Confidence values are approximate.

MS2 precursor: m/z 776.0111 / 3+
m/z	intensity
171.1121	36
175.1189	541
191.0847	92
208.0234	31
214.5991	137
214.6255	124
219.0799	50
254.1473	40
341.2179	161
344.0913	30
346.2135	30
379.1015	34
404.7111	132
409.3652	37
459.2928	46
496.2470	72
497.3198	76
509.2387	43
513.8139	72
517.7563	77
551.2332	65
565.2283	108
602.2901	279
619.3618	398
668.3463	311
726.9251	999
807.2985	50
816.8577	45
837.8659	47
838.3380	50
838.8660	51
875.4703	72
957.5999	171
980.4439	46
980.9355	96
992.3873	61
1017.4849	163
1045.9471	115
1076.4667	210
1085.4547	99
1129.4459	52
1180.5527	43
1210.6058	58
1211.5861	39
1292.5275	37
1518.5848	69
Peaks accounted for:
175.1189: y1 +R
404.7111: y7 2+
517.7563: y9 2+ +PE
219.0799: b2 +SM
807.2985: b7
992.3873: b9 +GQ
1129.4459: b10 +H
565.2283: b10 2+
1292.5275: b11 +Y
1518.5848: b13 +PE
837.8659: b14 2+ +R
1076.4667: b19 2+
1017.4849: y9-NH3
509.2387: y9-NH3 2+
1180.5527: y10-NH3
980.4439: y17-NH3 2+
1045.9471: y18-NH3 2+
191.0847: a2
Likeliest peptide: SMMGDREGQHYPERHGGPER (90%)
Modified residues: none | Molecular formula: C94H144N34O32S2 | Precursor mass error: -0.5 ppm | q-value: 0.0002 | Measured neutral mass: 2325.011 Da

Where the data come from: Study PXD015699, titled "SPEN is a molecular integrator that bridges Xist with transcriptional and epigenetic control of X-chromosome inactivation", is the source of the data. Sample source (organism): Mus musculus. The study asks how the Xist-binding protein SPEN mediates gene silencing during X-chromosome loss of activity in mouse embryos and embryonic stem cells. Proteomics after GFP-trap pull-down from nuclear extracts was used to identify protein partners of SPEN's SPOC domain. Conditions of this sample: material: nuclear extract; extract: GFP-trap immunoprecipitate. Protease used: trypsin. The spectra come from Q Exactive HF-X, and fragmentation was by HCD.